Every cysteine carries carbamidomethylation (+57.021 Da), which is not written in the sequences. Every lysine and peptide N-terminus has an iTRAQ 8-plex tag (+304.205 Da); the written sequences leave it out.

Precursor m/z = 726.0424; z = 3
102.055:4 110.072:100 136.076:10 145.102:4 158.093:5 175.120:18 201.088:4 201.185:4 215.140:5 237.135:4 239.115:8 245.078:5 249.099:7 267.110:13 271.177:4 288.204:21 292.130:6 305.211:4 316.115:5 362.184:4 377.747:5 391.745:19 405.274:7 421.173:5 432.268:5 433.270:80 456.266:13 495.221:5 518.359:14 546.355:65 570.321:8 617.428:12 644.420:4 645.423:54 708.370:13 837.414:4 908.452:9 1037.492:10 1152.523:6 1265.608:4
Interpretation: QLVHELDEAEYQEIR - 0.99
Modified residues: only the fixed ones; Molecular formula: C88[13C]7H150N25[15N]O32; Calculated mass: 2175.1115 Da; Bonds covered: 12 of 14; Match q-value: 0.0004; Protein match: Proteasome activator complex subunit 1 (Psme1, Q63797)
Explained peaks:
102.055 4 Imm-E
110.072 100 Imm-H
136.076 10 Imm-Y
145.102 4 unassigned
158.093 5 y1-NH3
175.120 18 y1
201.088 4 EA internal
201.185 4 unassigned
215.140 5 unassigned
237.135 4 VH internal
239.115 8 HE-CO internal
245.078 5 DE internal
249.099 7 HE-H2O internal
267.110 13 HE internal
271.177 4 y2-NH3
288.204 21 y2
292.130 6 YQ internal
305.211 4 whole tag
316.115 5 DEA internal
362.184 4 unassigned
377.747 5 unassigned
391.745 19 b4++
405.274 7 a1
421.173 5 EYQ internal
432.268 5 unassigned
433.270 80 b1
456.266 13 b5++
495.221 5 HELD internal
518.359 14 a2
546.355 65 b2
570.321 8 b7++
617.428 12 a3
644.420 4 unassigned
645.423 54 b3
708.370 13 y5
837.414 4 y6
908.452 9 y7
1037.492 10 y8
1152.523 6 y9
1265.608 4 y10

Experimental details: Origin (species): Rattus rattus. The protein sample was treated with trypsin for digestion. For these measurements the instrument was LTQ Orbitrap Velos and fragmentation was done by HCD.